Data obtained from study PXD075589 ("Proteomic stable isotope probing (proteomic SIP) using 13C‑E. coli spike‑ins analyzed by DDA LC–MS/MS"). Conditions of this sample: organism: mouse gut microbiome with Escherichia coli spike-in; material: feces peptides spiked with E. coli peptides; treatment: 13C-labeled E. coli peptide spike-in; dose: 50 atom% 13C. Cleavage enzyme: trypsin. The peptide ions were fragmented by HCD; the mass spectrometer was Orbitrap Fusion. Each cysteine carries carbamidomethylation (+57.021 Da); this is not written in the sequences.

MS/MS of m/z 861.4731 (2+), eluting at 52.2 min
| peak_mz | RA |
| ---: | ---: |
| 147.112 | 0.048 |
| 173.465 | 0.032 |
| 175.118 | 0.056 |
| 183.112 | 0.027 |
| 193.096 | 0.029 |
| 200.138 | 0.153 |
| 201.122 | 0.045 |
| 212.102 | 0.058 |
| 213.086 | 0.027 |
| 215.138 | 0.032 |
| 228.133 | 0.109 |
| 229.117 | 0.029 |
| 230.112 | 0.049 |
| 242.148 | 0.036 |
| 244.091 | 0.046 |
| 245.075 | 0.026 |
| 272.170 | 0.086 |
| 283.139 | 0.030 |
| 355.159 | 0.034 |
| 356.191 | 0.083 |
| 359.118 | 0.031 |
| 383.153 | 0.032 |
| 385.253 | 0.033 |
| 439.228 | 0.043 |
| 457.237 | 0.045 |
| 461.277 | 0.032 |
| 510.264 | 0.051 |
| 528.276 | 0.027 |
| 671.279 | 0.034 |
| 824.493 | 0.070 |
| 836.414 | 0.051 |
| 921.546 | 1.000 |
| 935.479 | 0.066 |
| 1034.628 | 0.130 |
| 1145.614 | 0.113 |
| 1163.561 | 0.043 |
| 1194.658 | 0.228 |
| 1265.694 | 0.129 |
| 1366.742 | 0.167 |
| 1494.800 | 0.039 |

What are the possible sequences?
NIQTACLPPAGTILPR [high]

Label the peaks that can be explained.
| m/z | ion |
|---|---|
| 175.118 | y1 |
| 200.138 | a2 |
| 212.102 | int QT-H2O |
| 215.138 | int TI |
| 228.133 | b2 |
| 230.112 | int QT |
| 242.148 | int IQ |
| 272.170 | y2 |
| 356.191 | b3 |
| 385.253 | y3 |
| 439.228 | b4-H2O |
| 457.237 | b4 |
| 461.277 | y9 2+ |
| 510.264 | b5-H2O |
| 528.276 | b5 |
| 671.279 | b6-NH3 |
| 824.493 | y8 |
| 921.546 | y9 |
| 1034.628 | y10 |
| 1194.658 | y11 |
| 1265.694 | y12 |
| 1366.742 | y13 |
| 1494.800 | y14 |

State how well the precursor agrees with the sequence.
Against the calculated m/z of 861.4720, the error is +1.3 ppm.

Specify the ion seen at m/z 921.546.
m/z 921.546 is labelled y9, which refers to the last 9 residues (PPAGTILPR), charge 1+.

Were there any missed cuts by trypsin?
No site was missed.